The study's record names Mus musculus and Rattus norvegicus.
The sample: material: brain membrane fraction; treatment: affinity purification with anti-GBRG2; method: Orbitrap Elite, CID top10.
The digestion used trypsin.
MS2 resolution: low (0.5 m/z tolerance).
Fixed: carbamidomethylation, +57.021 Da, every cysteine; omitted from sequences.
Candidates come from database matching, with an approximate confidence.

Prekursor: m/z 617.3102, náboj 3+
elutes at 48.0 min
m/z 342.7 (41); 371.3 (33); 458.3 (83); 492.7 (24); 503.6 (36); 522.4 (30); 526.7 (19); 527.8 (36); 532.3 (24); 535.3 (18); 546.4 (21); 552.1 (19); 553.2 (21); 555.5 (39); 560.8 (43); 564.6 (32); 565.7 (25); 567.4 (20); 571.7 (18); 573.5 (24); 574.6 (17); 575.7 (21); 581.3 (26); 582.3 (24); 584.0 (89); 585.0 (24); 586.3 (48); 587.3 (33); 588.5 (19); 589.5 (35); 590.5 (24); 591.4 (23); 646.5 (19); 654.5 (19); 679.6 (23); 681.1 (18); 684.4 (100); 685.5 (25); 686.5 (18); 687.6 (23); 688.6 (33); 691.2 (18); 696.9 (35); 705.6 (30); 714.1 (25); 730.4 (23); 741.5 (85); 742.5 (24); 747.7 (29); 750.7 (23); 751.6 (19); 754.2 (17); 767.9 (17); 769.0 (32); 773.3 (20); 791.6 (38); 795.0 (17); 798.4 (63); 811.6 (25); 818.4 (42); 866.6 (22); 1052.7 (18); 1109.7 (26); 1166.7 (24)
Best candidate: RPLLSSPS[Formyl]WGGPEPEGR
Est. probability: 0.60
Alternatives: RPLLSS[Formyl]PSWGGPEPEGR (prob. 0.20); RPLLS[Formyl]SPSWGGPEPEGR (prob. 0.05)
Same sequence; the site is what is uncertain.
Fragment assignments (best match): 342.7 y6++ | 371.3 y7++ | 458.3 y4 | 492.7 y9++ | 546.4 b10-H2O++ | 555.5 b10++ | 567.4 b5 | 584.0 b11++ | 587.3 y5 | 654.5 b6 | 684.4 y6 | 685.5 y6 isotope | 696.9 b13++ | 741.5 y7 | 798.4 y8 | 866.6 b8 | 1052.7 b9 | 1109.7 b10 | 1166.7 b11